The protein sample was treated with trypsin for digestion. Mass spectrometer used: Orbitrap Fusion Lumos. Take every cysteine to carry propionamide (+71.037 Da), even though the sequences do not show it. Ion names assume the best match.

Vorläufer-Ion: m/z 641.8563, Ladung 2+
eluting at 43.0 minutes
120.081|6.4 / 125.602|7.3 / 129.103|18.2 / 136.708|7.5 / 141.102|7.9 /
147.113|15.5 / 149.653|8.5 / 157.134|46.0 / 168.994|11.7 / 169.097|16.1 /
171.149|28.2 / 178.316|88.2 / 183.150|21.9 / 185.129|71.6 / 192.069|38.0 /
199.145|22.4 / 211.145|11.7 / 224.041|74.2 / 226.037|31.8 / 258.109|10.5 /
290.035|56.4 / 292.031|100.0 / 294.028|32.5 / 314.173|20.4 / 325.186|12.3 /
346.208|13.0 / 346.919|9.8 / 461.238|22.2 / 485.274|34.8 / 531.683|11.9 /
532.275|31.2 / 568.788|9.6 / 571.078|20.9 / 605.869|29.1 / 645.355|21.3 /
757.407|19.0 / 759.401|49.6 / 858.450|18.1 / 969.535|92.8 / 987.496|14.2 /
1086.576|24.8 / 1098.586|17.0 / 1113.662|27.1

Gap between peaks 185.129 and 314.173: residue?
The residue mass of glutamate (E) is 129.043, which matches the gap of 129.044.

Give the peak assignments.
129.103 [y1-H2O], 147.113 [y1], 157.134 [a2], 185.129 [b2], 258.109 [ADA internal], 314.173 [b3], 325.186 [PIN internal], 346.208 [y3], 461.238 [y4], 485.274 [y9^2], 532.275 [y5], 645.355 [y6], 759.401 [y7], 969.535 [y9], 1098.586 [y10]

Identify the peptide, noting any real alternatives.
#1 LAEPINLADAQK | secure, 99%

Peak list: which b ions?
b2 and b3.

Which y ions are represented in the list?
y1, y3, y4, y5, y6, y7, y9 and y10.